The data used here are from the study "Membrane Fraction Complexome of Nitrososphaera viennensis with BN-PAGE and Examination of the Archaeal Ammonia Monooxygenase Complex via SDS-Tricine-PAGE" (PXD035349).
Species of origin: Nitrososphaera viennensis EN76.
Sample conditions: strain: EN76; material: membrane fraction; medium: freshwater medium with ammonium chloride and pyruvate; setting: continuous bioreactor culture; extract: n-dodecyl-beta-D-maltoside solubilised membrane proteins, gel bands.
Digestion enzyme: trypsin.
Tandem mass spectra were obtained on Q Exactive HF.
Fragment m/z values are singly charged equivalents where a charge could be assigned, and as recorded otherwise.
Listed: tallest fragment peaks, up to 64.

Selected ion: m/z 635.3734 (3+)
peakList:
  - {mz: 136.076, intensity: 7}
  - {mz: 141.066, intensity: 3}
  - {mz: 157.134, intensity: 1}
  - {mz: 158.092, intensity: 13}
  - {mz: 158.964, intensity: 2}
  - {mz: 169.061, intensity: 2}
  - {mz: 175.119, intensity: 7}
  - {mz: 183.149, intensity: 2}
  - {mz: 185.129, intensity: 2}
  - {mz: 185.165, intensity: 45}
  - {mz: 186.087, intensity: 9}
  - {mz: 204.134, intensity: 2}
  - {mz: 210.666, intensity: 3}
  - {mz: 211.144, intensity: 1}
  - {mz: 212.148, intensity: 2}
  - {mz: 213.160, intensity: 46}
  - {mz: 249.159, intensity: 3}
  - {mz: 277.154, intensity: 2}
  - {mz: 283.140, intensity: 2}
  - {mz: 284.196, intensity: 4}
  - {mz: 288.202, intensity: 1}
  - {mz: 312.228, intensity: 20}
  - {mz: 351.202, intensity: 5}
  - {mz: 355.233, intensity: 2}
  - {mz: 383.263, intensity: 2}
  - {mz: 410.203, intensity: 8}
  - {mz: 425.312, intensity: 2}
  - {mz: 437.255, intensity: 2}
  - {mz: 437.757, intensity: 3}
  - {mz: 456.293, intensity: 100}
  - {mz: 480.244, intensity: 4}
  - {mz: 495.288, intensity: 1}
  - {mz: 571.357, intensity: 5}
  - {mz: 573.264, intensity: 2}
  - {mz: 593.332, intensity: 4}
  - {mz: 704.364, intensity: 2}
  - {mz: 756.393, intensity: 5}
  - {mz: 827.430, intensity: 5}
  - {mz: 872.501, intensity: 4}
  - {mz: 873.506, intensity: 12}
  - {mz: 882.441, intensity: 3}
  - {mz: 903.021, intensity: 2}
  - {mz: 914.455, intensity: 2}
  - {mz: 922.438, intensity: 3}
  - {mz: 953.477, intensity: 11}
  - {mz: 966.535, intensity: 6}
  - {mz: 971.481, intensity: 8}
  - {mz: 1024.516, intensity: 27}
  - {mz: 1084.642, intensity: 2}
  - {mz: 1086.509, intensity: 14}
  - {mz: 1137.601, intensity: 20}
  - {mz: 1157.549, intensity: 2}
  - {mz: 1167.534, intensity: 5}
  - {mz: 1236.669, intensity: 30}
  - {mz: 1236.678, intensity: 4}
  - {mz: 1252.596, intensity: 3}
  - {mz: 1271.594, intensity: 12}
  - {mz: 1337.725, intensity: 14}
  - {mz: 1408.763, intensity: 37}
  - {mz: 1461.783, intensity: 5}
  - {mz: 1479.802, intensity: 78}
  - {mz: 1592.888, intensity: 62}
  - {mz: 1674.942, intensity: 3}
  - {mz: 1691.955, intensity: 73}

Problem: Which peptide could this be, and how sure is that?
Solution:
- VIVIAATNRPNAIDPALR	0.99

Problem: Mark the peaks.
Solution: 157.134 = internal-IA-CO, 158.092 = y1-NH3, 175.119 = y1, 185.129 = internal-IA, 185.165 = a2, 186.087 = internal-NA, 213.160 = b2, 277.154 = y5-H2O(2+), 283.140 = internal-PNA, 284.196 = internal-VIA, 288.202 = y2, 312.228 = b3, 355.233 = internal-VIAA, 425.312 = b4, 456.293 = y4, 903.021 = y17(2+), 966.535 = y9, 1236.678 = y11, 1337.725 = y12, 1408.763 = y13, 1461.783 = y14-H2O, 1479.802 = y14, 1592.888 = y15, 1674.942 = y16-NH3, 1691.955 = y16